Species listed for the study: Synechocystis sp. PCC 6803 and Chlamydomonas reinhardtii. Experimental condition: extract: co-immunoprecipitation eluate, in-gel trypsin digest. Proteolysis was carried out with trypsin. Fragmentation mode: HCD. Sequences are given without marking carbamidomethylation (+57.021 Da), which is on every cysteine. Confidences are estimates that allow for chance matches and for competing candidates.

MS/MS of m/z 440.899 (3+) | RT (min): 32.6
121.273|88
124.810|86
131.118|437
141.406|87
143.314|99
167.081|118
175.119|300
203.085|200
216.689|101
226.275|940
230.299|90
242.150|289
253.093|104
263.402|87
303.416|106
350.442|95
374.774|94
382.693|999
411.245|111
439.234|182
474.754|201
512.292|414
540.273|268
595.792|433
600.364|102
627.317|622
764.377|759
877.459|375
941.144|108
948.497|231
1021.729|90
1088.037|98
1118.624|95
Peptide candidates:
- LQMALHDTHVR (secure)
Matched intensity: 65%
Precursor neutral mass: 1319.675 Da
Peak identities: y1 at 175.119; int. MA at 203.085; b2 at 242.150; int. HD at 253.093; y6^2 at 382.693; y3 at 411.245; y7^2 at 439.234; y8^2 at 474.754; y4 at 512.292; y9^2 at 540.273; y10-NH3^2 at 595.792; y5 at 627.317; y6 at 764.377; y7 at 877.459; y8 at 948.497